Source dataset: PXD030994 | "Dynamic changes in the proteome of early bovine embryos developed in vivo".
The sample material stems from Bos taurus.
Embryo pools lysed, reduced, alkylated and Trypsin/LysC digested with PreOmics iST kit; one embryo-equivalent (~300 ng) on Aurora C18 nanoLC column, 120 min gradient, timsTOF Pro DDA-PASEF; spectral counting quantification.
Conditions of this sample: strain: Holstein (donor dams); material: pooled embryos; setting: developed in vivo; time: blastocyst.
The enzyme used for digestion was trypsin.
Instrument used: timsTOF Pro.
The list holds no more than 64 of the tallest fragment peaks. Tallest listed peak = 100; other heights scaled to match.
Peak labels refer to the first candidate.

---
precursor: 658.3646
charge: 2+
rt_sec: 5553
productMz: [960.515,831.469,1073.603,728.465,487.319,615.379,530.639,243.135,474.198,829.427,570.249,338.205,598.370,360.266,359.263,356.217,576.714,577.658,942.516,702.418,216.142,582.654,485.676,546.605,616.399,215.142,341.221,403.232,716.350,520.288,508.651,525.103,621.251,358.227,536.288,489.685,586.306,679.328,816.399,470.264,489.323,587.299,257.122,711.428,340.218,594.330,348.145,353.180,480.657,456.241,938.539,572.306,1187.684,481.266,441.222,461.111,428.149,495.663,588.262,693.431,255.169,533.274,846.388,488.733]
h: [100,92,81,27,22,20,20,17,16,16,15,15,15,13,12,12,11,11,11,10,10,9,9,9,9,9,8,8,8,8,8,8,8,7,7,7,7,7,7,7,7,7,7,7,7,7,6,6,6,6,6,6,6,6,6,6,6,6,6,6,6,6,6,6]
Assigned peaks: y3 +LVK at 359.263 | y4 +Q at 487.319 | y5 +Q at 615.379 | y6 +I at 728.465 | y7 +C at 831.469 | y8 +E at 960.515 | y9 +L at 1073.603 | b2 +EL at 243.135 | b3 +L at 356.217 | b5 +EC at 588.262 | b7 +IQ at 829.427 | y6-NH3 at 711.428 | y8-H2O at 942.516 | b3-H2O at 338.205 | b5-H2O at 570.249 | a2 at 215.142 | internal-QQ at 257.122 | internal-ECIQ at 474.198
Peptide call: ELLECIQQLVK (prob. 99%)
Modified residues: none; Theoretical neutral mass: 1314.7217 Da; Precursor error: -5.4 ppm; Backbone bonds with an ion: 7 of 10